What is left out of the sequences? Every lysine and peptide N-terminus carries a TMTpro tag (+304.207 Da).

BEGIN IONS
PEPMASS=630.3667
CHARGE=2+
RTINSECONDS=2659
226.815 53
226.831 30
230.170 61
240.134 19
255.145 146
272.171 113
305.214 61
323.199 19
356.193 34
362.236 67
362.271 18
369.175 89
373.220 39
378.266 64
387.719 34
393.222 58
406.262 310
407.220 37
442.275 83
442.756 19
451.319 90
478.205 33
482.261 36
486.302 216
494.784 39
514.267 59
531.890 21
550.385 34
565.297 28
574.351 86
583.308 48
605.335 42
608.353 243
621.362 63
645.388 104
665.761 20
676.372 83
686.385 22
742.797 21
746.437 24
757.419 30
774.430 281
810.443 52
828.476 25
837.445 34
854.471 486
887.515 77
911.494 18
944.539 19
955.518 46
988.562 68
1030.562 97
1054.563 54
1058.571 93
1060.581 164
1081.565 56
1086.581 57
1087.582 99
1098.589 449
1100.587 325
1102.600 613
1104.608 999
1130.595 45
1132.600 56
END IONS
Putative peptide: TPAAEITPR, secure, 99%
Mods: only the fixed ones; Elemental formula: C49[13C]7H95N13[15N]2O17; Calculated mass: 1258.7206 Da; Precursor mass error: -1.4 ppm; Bond coverage: 7 of 8; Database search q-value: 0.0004; Observed mass: 1258.719 Da; Stretches of unproven order: P8-R9
Annotation: y8 = 854.471, b1 = 406.262, b5 = 774.430, y4 = 486.302, y2-NH3 = 255.145, y2 = 272.171, b4 = 645.388, int(PAAE) = 369.175, b3 = 574.351, b6 = 887.515, b7 = 988.562, a1 = 378.266, prec-H2O^2+ = 621.362, intact tag = 305.214, int(PAAEIT) = 583.308, y3 = 373.220, int(PAAEI) = 482.261, y8-NH3 = 837.445, y3-NH3 = 356.193, y7 = 757.419, a5 = 746.437, y6 = 686.385, int(PAA) = 240.134

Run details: The digesting enzyme was trypsin. Instrument = Orbitrap Fusion Lumos.